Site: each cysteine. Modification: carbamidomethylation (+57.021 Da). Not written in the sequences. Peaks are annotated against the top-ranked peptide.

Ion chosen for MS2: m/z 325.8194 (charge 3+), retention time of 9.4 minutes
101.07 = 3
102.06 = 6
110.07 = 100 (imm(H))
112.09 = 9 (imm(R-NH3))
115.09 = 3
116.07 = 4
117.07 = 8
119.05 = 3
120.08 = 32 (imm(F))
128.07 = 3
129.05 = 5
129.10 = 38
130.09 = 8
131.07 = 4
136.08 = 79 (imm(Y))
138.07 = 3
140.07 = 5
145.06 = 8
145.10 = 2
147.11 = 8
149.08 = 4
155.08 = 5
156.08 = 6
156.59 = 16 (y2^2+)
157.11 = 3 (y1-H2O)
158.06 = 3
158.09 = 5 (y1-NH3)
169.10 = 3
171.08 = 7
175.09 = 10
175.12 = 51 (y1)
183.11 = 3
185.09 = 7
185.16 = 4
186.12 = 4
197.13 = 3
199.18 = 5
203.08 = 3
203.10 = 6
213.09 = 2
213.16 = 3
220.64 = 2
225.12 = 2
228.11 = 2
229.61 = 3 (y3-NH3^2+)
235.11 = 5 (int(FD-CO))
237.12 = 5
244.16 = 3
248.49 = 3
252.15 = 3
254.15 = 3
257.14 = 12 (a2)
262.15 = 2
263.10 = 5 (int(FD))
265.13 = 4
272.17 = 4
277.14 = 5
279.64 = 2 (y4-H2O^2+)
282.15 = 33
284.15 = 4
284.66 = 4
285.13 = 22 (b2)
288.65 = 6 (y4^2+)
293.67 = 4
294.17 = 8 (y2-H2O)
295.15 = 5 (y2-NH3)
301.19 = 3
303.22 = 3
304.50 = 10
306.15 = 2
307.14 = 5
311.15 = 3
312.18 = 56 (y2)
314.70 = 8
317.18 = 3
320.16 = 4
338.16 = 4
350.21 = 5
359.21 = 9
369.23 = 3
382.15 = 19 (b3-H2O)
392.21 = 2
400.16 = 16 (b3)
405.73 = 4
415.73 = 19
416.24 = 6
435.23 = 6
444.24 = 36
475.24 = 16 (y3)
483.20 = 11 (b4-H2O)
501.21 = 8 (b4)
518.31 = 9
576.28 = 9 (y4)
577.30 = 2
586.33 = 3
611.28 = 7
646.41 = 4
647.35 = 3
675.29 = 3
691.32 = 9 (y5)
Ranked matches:
1. HFDTYHR	confident, 98%
Molecular formula: C44H58N14O12 | Monoisotopic mass: 974.4359 Da | Intensity explained: 54% | Backbone bonds with an ion: 5 of 6 | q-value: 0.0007 | Species: Homo sapiens | Neutral mass: 974.436 Da | Order not shown by the fragments: H1-F2

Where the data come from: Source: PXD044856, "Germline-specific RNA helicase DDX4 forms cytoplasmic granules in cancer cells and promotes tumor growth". Sample: Homo sapiens. Conditions of this sample: treatment: anti-DDX4 immunoprecipitation; extract: immunoprecipitate. Protease for the digest: trypsin. Fragmentation was carried out by HCD, with LTQ Orbitrap Elite as the instrument.